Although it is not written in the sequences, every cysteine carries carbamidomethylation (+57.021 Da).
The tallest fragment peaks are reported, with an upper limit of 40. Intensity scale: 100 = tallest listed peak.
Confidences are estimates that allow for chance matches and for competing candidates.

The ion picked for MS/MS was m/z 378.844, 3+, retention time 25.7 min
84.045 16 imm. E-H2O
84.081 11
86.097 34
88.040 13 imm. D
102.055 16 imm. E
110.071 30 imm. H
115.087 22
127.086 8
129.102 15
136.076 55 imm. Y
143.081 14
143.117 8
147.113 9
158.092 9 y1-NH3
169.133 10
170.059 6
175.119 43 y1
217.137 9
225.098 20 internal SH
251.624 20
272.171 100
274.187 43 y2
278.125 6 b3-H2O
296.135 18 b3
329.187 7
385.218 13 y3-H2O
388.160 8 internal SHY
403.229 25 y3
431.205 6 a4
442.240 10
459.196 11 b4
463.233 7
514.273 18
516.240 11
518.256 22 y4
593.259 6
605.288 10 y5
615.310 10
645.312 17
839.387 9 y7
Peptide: ASHYASDEVR [confident]
Elemental formula: C47H71N15O18 | Calculated monoisotopic mass: 1133.5102 Da | Source protein: Spectrin alpha chain, non-erythrocytic 1 (Sptan1, P16546) | Residues: 430-439 | Protein's organism: Mus musculus | Measured neutral mass: 1133.510 Da | Termini: one end was not made by the enzyme

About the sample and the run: The analysed material came from Mus musculus. The sample: genotype: wild type. Cleaved with trypsin. These are HCD spectra acquired on Q Exactive Plus.